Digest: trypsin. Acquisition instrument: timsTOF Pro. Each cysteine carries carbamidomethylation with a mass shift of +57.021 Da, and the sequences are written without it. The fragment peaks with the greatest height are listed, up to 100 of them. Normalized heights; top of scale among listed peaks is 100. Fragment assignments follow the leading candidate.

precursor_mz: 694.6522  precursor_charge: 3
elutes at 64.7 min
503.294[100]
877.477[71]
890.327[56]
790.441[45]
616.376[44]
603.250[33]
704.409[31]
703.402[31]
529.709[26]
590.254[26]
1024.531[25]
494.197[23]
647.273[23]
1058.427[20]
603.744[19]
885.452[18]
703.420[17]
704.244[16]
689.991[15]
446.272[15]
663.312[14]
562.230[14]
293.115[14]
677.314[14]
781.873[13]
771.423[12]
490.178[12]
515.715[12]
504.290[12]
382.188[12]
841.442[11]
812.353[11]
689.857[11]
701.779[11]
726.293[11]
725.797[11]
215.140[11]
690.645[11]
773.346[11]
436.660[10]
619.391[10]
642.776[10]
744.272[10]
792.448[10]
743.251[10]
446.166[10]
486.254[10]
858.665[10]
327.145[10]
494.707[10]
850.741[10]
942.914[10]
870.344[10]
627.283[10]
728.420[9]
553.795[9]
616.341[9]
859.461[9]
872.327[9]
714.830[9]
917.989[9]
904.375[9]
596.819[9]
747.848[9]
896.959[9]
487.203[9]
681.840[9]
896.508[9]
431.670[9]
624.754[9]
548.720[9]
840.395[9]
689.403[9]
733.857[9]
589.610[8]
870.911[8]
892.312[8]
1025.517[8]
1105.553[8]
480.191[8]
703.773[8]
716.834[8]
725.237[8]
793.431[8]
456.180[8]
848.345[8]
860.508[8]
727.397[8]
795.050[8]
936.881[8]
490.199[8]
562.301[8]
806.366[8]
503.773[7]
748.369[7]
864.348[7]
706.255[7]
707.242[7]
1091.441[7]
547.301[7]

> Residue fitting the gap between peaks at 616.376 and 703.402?
The spacing comes out at 87.026. That corresponds to serine (S), residue mass 87.032.

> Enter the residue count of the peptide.
It contains 19 residues.

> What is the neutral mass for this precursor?
(m/z − 1.00728) × 3 = 2080.935 Da.

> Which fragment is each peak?
446.272 y4, 503.294 y5, 616.376 y6, 703.402 y7, 790.441 y8, 877.477 y9, 1024.531 y10, 596.819 y12 2+, 689.857 y13 2+, 487.203 b4, 704.244 b6, 890.327 b7, 494.197 b8 2+, 1058.427 b9, 529.709 b9 2+, 603.250 b10 2+, 859.461 y9-H2O, 503.773 y10-H2O 2+, 872.327 b7-H2O, 436.660 b7-H2O 2+

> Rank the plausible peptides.
FDSHCGWPAFSSSIGTAVR
P(correct): 99%